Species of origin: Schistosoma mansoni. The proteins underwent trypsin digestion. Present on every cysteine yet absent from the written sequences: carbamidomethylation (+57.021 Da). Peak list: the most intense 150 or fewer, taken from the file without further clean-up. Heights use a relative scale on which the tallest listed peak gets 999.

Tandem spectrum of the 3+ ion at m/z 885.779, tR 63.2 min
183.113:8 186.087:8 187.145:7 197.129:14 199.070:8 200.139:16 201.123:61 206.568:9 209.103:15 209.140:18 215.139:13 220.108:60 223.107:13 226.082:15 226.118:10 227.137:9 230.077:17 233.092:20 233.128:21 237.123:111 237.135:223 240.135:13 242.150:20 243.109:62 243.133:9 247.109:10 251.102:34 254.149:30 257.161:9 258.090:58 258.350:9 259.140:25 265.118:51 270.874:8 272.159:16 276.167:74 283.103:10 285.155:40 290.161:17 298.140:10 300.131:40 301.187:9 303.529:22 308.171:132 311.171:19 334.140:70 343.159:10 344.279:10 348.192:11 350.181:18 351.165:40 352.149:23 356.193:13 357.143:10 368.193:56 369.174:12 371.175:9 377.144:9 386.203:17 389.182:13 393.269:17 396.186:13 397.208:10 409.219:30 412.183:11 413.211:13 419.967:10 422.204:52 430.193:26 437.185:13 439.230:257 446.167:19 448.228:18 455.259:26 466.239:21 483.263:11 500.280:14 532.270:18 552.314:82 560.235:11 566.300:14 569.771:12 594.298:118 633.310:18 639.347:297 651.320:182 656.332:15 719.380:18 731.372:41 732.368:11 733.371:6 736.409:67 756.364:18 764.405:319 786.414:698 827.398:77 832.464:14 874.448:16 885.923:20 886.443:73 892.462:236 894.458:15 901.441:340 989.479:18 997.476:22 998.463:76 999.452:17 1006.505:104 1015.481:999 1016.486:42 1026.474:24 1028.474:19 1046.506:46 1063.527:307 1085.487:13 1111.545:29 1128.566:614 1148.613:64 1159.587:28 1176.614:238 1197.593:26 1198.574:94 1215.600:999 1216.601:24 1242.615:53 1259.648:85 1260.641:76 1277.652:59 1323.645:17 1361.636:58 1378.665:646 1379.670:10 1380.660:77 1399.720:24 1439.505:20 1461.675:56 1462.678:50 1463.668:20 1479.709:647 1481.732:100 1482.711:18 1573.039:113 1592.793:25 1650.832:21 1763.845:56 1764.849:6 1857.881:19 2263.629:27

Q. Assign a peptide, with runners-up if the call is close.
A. VHATGQGLQNGLTYSLNDFSIYTR, probability 99%

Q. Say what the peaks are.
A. 1015.481 -> y8 | 1215.600 -> y10 | 786.414 -> y6 | 1479.709 -> y12 | 1378.665 -> y11 | 1128.566 -> y9 | 901.441 -> y7 | 764.405 -> b8 | 1063.527 -> b11 | 639.347 -> y5 | 439.230 -> y3 | 1176.614 -> b12 | 892.462 -> b9 | 237.135 -> b2 | 651.320 -> b7 | 308.171 -> b3 | 594.298 -> b6 | 237.123 -> int(TY-28) | 1006.505 -> b10 | 1198.574 -> y10-17 | 1259.648 -> b13-18 | 552.314 -> y4 | 998.463 -> y8-17 | 1260.641 -> b13-18 M+1 | 276.167 -> y2 | 334.140 -> int(TYS-18) | 736.409 -> a8 | 1148.613 -> a12 | 243.109 -> int(QN) | 201.123 -> int(SL) | 1277.652 -> b13 | 1361.636 -> y11-17 | 1763.845 -> y15 | 422.204 -> y3-17 | 265.118 -> int(TY) | 1046.506 -> b11-17 | 1016.486 -> y8 M+1 | 300.131 -> int(QNG) | 285.155 -> int(NGL) | 251.102 -> int(YS) | 409.219 -> b4 | 254.149 -> int(GLT-18) | 1111.545 -> y9-17 | 1159.587 -> b12-17 | 430.193 -> int(SLND) | 1197.593 -> y10-18 | 1592.793 -> y13 | 259.140 -> y2-17 | 1216.601 -> y10 M+1 | 352.149 -> int(TYS) | 997.476 -> y8-18 | 466.239 -> b5 | 233.092 -> int(YS-18) | 242.150 -> int(LQ) | 311.171 -> y5-18^2 | 209.140 -> a2 | 989.479 -> b10-17 | 448.228 -> b5-18 | 532.270 -> b11^2 | 633.310 -> b7-18 | 386.203 -> int(NGLT) | 230.077 -> int(ND) | 290.161 -> b3-18 | 272.159 -> int(GLT) | 874.448 -> b9-18 | 209.103 -> int(HA) | 566.300 -> a6 | 197.129 -> int(LT-18) | 223.107 -> int(YS-28) | 215.139 -> int(LT) | 356.193 -> int(LQN) | 413.211 -> int(GLQN) | 348.192 -> int(FSI) | 343.159 -> int(LND) | 247.109 -> int(TY-18) | 1379.670 -> y11 M+1 | 377.144 -> int(NDF) | 186.087 -> int(GQ) | 183.113 -> int(SL-18) | 187.145 -> int(LT-28) | 1764.849 -> y15 M+1

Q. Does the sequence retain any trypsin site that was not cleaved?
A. Count: 0.